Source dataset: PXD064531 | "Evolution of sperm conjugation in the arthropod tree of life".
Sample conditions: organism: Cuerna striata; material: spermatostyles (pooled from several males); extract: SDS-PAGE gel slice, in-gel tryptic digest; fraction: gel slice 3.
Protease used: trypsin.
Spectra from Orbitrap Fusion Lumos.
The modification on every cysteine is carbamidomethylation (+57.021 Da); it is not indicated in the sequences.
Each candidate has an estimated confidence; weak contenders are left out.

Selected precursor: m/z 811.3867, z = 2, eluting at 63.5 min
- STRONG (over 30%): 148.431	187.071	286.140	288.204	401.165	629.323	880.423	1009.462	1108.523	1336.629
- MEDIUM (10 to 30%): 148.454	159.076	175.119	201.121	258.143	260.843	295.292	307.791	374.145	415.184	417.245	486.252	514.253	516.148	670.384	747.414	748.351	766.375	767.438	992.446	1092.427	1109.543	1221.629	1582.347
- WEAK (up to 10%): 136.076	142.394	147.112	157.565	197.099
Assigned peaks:
175.119  y1 +R
288.204  y2 +I
417.245  y3 +E
629.323  y5 +PD
766.375  y6 +H
880.423  y7 +N
1009.462  y8 +E
1108.523  y9 +V
1221.629  y10 +I
1336.629  y11 +D
187.071  b2 +DA
286.140  b3 +V
401.165  b4 +D
514.253  b5 +I
992.446  y8-NH3
159.076  a2
258.143  a3
486.252  a5
Suggested sequence: DAVDIVENHPDEIR (90%)
PTMs: none; Error: -9.6 ppm; Share of listed intensity explained: 61%; Order taken from the database: D1-A2, P10-D11